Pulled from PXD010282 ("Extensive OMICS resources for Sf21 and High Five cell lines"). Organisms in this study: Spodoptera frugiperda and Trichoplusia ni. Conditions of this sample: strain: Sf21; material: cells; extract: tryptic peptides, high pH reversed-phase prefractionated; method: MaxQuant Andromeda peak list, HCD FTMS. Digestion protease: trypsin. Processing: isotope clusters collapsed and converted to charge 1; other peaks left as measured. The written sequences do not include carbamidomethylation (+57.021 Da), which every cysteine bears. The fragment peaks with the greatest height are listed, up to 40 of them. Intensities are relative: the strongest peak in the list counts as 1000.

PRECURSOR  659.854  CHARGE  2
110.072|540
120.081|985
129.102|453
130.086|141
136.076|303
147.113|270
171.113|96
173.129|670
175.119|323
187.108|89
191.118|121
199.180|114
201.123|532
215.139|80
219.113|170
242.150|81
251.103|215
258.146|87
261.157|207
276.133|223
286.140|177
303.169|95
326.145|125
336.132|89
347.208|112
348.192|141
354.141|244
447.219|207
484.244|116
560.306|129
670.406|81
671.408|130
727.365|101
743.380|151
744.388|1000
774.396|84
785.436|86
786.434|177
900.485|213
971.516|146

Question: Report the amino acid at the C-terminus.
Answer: It is lysine (K).

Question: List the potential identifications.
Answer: SLFAGVPSLGENK - very strong

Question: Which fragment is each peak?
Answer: 120.081 Imm-F, 129.102 y1-H2O+, 130.086 y1-NH3+, 147.113 y1+, 171.113 LG internal, 173.129 a2+, 191.118 FA-CO internal, 201.123 b2+, 219.113 FA internal, 258.146 SLG internal, 261.157 y2+, 276.133 FAG internal, 348.192 b3+, 447.219 y4+, 560.306 y5+, 727.365 y7-NH3+, 744.388 y7+, 900.485 y9+, 971.516 y10+